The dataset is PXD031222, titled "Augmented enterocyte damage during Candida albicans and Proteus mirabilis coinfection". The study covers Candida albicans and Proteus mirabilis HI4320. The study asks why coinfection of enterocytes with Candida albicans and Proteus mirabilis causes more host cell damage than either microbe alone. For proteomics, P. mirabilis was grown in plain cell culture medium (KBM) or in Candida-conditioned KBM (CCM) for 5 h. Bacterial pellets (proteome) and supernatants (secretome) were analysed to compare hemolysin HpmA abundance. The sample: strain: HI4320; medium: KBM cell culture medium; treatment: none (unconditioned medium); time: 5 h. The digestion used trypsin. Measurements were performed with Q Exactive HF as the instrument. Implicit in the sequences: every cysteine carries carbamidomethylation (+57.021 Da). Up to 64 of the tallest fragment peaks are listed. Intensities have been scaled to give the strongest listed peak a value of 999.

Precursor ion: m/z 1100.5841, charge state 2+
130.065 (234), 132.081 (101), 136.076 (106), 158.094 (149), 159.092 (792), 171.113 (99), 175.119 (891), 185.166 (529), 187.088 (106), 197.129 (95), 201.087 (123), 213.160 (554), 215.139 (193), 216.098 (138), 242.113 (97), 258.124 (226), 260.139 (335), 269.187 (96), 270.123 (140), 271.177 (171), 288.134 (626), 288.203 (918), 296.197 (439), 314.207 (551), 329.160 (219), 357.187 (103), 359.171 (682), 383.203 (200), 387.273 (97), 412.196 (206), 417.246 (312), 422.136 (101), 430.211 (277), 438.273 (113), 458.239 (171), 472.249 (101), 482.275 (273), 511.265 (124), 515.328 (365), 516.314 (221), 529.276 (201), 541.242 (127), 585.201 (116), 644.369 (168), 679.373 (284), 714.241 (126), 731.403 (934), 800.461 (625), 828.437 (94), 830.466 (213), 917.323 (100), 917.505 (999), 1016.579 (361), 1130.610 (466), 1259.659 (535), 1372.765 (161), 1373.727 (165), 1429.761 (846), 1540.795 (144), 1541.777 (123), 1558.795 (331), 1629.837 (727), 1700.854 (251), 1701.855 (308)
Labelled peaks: y_1 +R = 175.119; y_2 +L = 288.203; y_3 +E = 417.246; y_4 +V = 516.314; y_5 +Q = 644.369; y_6 +S = 731.403; y_7 +V = 830.466; y_8 +S = 917.505; y_9 +V = 1016.579; y_10 +N = 1130.610; y_11 +E = 1259.659; y_13 +GL = 1429.761; y_14 +E = 1558.795; y_15 +A = 1629.837; b_2 +VI = 213.160; b_3 +T = 314.207; b_8 = 828.437; y_1-NH3 = 158.094; y_2-NH3 = 271.177; y_14-H2O = 1540.795; y_14-NH3 = 1541.777; b_3-H2O = 296.197; b_4-H2O = 482.275; a_2 = 185.166; GL internal = 171.113; IT-H2O internal = 197.129; AE internal = 201.087; IT internal = 215.139; SQ internal = 216.098; WA internal = 258.124; TW-CO internal = 260.139; TW-H2O internal = 270.123; TW internal = 288.134; WAA internal = 329.160; TWA internal = 359.171; TWAA internal = 430.211; imm W = 159.092
Rank 1: VITWAAEGLENVSVSQVELR
Estimated probability: 99%
Modified residues: none
Calculated mass: 2199.1535 Da
Precursor error: +0.0 ppm
Share of listed intensity explained: 76%
Cleavages seen: 17 of 19
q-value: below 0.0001
Species: Proteus mirabilis
Precursor neutral mass: 2199.154 Da
Order not shown by the fragments: V1-I2, W4-A5